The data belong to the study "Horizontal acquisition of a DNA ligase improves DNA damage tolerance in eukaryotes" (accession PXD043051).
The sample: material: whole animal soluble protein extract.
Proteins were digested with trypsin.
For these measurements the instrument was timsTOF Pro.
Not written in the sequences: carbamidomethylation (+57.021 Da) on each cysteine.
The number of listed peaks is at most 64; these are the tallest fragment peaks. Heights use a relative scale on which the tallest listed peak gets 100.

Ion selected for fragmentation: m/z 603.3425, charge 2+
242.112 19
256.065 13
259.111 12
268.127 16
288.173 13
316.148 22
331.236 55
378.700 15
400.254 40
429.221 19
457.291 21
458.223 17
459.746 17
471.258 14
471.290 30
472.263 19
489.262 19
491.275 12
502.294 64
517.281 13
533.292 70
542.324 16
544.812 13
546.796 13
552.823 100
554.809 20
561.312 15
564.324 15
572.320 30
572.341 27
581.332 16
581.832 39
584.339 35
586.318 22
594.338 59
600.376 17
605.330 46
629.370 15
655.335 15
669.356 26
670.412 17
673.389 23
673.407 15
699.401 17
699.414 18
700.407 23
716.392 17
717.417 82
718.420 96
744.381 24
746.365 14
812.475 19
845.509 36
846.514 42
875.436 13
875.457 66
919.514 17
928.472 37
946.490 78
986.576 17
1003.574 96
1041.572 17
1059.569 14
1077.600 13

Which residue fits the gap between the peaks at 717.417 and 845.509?
The two peaks differ by 128.092; this matches lysine (K), residue mass 128.095.

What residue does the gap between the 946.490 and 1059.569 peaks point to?
Gap 113.079: leucine or isoleucine (L/I), residue mass 113.084.

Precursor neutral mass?
1204.670 Da, where the mass equals 2 times (m/z − 1.00728).

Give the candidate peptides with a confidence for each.
TTGTKIASDALK
Est. probability: 0.99
Lower-ranked matches: nothing close

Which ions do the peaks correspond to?
b3-H2O at 242.112; y3 at 331.236; int. GTKI at 400.254; b9-H2O++ at 429.221; b5-H2O at 471.258; b5 at 489.262; y10++ at 502.294; y5 at 533.292; y11++ at 552.823; b6-H2O at 584.339; y6-H2O at 586.318; p-H2O++ at 594.338; b7 at 673.389; y7-H2O at 699.401; y7 at 717.417; y8 at 845.509; b9 at 875.457; b10-H2O at 928.472; b10 at 946.490; y10 at 1003.574; b11-H2O at 1041.572; b11 at 1059.569

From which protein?
Small ribosomal subunit protein eS1 (EDS130_LOCUS25628, A0A814WRY6, Adineta ricciae), residues 52 to 63 (other genes whose proteins hold it: 6).

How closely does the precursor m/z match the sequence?
Against the calculated m/z of 603.3404, the error is +3.4 ppm.

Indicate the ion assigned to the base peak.
That peak, m/z 552.823, is y11++: the last 11 residues (TGTKIASDALK), charge 2+.